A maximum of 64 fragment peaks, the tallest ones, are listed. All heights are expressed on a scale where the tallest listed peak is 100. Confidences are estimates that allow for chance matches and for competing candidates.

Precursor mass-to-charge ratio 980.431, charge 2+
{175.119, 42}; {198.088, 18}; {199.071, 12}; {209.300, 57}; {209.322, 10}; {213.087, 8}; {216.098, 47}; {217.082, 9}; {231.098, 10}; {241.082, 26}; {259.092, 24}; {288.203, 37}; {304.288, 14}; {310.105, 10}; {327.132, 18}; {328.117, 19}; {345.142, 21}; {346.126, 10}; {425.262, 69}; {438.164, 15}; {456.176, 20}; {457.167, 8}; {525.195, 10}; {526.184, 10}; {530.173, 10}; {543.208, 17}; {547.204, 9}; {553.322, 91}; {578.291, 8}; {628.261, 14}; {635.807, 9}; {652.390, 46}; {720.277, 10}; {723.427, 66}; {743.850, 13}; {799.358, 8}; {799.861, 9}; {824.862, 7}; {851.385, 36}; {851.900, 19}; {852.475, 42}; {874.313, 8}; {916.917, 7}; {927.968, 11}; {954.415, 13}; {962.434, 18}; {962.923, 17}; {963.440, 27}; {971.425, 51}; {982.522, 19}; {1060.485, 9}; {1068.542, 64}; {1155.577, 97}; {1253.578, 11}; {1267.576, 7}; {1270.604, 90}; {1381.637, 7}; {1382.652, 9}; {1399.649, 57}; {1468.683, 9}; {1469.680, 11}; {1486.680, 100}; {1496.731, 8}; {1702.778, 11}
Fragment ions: 175.119: y1+ +R, 288.203: y2+ +L, 425.262: y3+ +H, 553.322: y4+ +Q, 652.390: y5+ +V, 723.427: y6+ +A, 852.475: y7+ +E, 1068.542: y9+ +SE, 1155.577: y10+ +S, 578.291: y10++, 1270.604: y11+ +D, 635.807: y11++, 1399.649: y12+ +E, 1486.680: y13+ +S, 743.850: y13++, 851.385: y15++ +SQ, 259.092: b2+ +EE, 346.126: b3+ +S, 1253.578: y11-NH3+, 1381.637: y12-H2O+, 1468.683: y13-H2O+, 799.358: y14-NH3++, 241.082: b2-H2O+, 328.117: b3-H2O+, 456.176: b4-H2O+, 543.208: b5-H2O+, 874.313: b8-H2O+, 231.098: a2+, 971.425: p-H2O++, 198.088: int SQ-H2O, 199.071: int ES-H2O, 216.098: int SQ, 217.082: int ES, 327.132: int ESQ-H2O, 345.142: int ESQ, 799.861: y14-NH3++ iso1, 1382.652: y12-H2O+ iso1, 1469.680: y13-H2O+ iso1
ID: EESQSEDSSEEAVQHLR
Estimated confidence: 99%
Modifications: none | Intensity explained: 77% | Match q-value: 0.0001 | Source protein: Uncharacterized protein (TGGT1_244280, A0A125YI20) | Residues: 98-114 | Protein's organism: Toxoplasma gondii | Residues the ladder does not order: S9-E10

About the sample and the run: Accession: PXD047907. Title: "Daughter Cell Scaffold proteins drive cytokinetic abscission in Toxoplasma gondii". Organism: Toxoplasma gondii GT1. Experimental condition: material: tachyzoites. The digesting enzyme was trypsin. Analysis was carried out on Q Exactive.